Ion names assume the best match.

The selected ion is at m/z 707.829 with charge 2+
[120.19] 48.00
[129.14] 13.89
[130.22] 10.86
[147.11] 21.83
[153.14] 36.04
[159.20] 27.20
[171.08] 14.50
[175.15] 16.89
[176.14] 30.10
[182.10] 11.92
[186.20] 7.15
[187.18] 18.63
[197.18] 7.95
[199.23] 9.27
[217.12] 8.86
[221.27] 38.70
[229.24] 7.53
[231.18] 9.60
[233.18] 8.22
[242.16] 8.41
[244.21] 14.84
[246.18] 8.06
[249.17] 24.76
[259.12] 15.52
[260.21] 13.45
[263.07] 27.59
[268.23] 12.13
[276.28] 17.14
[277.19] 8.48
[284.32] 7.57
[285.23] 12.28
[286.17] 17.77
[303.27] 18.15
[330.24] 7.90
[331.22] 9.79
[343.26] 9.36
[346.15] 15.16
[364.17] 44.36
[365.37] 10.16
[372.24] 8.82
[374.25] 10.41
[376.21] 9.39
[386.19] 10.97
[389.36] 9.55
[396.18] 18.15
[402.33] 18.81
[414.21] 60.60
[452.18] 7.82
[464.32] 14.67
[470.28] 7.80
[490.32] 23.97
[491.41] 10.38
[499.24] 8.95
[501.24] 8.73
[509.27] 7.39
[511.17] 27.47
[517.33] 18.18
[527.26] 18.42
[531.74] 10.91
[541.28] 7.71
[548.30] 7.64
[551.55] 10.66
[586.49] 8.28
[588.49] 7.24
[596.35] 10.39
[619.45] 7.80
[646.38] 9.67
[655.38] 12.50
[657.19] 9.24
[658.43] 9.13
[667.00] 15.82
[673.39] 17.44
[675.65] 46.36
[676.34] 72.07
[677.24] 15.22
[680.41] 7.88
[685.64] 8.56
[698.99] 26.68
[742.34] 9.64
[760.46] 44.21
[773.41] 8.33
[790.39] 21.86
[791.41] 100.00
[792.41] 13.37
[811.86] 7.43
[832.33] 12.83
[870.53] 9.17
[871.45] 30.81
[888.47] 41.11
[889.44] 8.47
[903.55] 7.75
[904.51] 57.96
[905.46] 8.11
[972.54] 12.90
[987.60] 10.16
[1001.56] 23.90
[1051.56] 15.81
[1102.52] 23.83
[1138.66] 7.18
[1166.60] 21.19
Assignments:
y_1	175.15
a_2	221.27
b_2-H2O	231.18
b_2	249.17
y_2-NH3	259.12
y_2	276.28
b_3-H2O	346.15
b_3	364.17
y_3-NH3	372.24
y_3	389.36
y_7(2+)	396.18
y_4	490.32
y_4 M+1	491.41
b_4	511.17
a_5	596.35
y_5	619.45
y_6	676.34
y_6 M+1	677.24
precursor-H2O(2+)	698.99
y_7-H2O	773.41
y_7	791.41
y_7 M+1	792.41
y_8	904.51
y_8 M+1	905.46
y_9	1051.56
y_10	1166.60
Candidates, best first:
1. FTDM[+15.9949]IDGQ[+0.9840]TITR - very high, 98%
Modifications: oxidation on M4 and deamidation on Q8 | Molecular formula: C59H95N15O23S | Monoisotopic mass: 1413.6446 Da | Bonds covered: 10 of 11 | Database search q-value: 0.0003 | Order not fixed by the main ion series: F1-T2

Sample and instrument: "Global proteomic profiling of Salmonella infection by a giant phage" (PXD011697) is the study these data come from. Experimental condition: organism: Salmonella enterica serovar Typhimurium; material: cells; medium: M9CA medium with glucose. Cleaved with trypsin. Instrument of acquisition: Orbitrap Fusion Lumos. MS2 resolution: low (0.5 m/z tolerance).